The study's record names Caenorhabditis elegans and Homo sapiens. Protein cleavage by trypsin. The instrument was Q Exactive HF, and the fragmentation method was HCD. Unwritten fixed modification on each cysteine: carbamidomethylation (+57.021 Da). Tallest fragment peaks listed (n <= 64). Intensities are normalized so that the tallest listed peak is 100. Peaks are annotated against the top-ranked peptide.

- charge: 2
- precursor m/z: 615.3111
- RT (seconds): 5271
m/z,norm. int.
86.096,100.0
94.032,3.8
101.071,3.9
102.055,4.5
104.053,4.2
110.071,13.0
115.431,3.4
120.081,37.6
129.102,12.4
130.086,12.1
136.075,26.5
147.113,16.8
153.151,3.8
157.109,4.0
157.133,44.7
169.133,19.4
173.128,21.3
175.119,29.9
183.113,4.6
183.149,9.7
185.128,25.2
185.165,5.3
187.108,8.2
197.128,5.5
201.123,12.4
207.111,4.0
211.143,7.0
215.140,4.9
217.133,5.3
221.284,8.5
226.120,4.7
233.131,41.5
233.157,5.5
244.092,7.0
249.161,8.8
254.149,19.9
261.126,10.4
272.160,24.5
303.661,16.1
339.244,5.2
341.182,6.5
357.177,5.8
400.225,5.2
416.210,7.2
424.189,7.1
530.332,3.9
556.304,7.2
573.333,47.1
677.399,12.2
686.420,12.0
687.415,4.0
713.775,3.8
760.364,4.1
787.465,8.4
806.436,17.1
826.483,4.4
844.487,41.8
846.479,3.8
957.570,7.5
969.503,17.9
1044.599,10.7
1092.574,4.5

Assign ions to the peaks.
175.119 y1
530.332 y4
677.399 y5
806.436 y6
969.503 y7
261.126 b2
424.189 b3
157.109 y1-18
197.128 b2-64
233.131 a2
86.096 imm(L/I)
102.055 imm(E)
104.053 imm(M)
120.081 imm(F)
136.075 imm(Y)

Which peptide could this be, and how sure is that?
M(ox)LYEFILER (prob. 98%)
Probable co-eluting peptide: ALSLGTIPSLTR/2 at m/z 614.87, with b2 185.128, b3 272.160, y5 573.333, y6 686.420, y7 787.465, y8 844.487, y9 957.570, y10 1044.599